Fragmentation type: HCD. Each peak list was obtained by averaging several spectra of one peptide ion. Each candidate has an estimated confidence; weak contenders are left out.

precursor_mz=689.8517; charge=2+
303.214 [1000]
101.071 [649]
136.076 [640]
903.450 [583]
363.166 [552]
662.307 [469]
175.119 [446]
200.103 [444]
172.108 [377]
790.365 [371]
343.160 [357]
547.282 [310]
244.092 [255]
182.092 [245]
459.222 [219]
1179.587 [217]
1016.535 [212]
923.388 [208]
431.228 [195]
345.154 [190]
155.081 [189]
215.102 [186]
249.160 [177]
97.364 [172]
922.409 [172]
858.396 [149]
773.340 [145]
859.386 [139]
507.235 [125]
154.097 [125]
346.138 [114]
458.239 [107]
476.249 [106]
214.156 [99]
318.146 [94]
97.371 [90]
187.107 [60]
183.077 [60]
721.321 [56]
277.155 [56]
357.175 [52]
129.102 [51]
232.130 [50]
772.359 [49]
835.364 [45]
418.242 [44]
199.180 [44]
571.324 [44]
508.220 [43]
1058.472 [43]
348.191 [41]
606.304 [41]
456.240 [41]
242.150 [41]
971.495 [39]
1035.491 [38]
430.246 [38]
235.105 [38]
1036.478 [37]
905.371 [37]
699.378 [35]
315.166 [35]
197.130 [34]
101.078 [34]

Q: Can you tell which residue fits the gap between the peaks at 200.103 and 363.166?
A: Peak-to-peak difference 163.063; matches tyrosine (Y), residue mass 163.063.

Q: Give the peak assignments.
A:
101.071: a1
136.076: imm. Y
172.108: a2
175.119: y1
182.092: b2-H2O
183.077: b2-NH3
200.103: b2
214.156: internal-LQ-CO
235.105: internal-AY
242.150: internal-LQ
244.092: internal-QN(deam)
249.160: internal-YI-CO
277.155: internal-YI
303.214: y2
345.154: b3-H2O
346.138: b3-NH3
348.191: internal-AYI
357.175: internal-LQN(deam)
363.166: b3
418.242: y3
458.239: b4-H2O
459.222: b4-NH3
476.249: b4
547.282: y4
571.324: b5-H2O
662.307: y5
699.378: b6-H2O
772.359: y6-H2O
773.340: y6-NH3
790.365: y6
903.450: y7
1016.535: y8
1058.472: b9-H2O
1179.587: y9

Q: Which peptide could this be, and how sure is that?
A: QAYILQN(deam)EDKR
Assignment confidence: 99%

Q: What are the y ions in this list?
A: y1, y2, y3, y4, y5, y6, y7, y8 and y9.

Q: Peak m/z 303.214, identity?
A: The peak at m/z 303.214 belongs to y2, i.e. the last 2 residues (KR), charge 1+.